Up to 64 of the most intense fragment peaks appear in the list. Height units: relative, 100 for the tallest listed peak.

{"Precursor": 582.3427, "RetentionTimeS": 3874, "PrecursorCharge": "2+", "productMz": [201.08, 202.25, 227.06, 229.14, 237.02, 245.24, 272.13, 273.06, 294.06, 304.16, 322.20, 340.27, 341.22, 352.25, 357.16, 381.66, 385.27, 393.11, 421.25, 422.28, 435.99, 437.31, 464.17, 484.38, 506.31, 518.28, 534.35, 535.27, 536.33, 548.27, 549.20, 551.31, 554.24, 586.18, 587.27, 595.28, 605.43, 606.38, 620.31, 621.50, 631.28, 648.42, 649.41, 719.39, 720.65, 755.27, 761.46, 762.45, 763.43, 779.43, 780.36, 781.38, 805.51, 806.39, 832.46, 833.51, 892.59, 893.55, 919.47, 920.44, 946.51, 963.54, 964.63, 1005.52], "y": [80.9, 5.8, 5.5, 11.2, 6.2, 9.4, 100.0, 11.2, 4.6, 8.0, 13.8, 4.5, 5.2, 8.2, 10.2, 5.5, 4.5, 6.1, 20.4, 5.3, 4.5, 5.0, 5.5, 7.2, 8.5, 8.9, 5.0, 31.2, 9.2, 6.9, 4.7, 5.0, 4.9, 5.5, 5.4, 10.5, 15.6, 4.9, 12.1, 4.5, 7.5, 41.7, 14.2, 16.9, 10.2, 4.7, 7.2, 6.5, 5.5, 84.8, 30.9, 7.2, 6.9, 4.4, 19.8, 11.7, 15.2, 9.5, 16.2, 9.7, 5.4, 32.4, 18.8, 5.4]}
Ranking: {"SIALPSHVNIL": "possible, 50%", "SIALPSHVNLL": "possible, 50%"}
The sequence fits with Ile and with Leu.
Ions assigned for the first candidate: 201.08 (b2), 227.06 (y2-H2O), 245.24 (y2), 272.13 (b3), 341.22 (y3-H2O), 357.16 (a4), 385.27 (b4), 464.17 (b5-H2O), 551.31 (b6-H2O), 595.28 (y5), 761.46 (y7-H2O), 779.43 (y7), 780.36 (y7 13C), 805.51 (b8), 806.39 (b8 13C), 892.59 (y8), 893.55 (y8 13C), 919.47 (b9), 920.44 (b9 13C), 946.51 (y9-NH3), 963.54 (y9), 964.63 (y9 13C)

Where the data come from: Material from Arabidopsis thaliana was analysed. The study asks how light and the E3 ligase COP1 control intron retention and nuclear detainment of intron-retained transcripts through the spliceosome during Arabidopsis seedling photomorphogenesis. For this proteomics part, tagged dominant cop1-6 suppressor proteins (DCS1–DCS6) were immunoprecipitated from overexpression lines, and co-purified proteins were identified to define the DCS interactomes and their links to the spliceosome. Conditions of this sample: genotype: DCS6 overexpression (YFP tag); treatment: immunoprecipitation bait DCS6 (YFP tag). Protein cleavage by trypsin. The measurements used Orbitrap Fusion as the mass spectrometer and HCD for fragmentation. Low-resolution MS/MS; allow 0.5 m/z on fragment masses.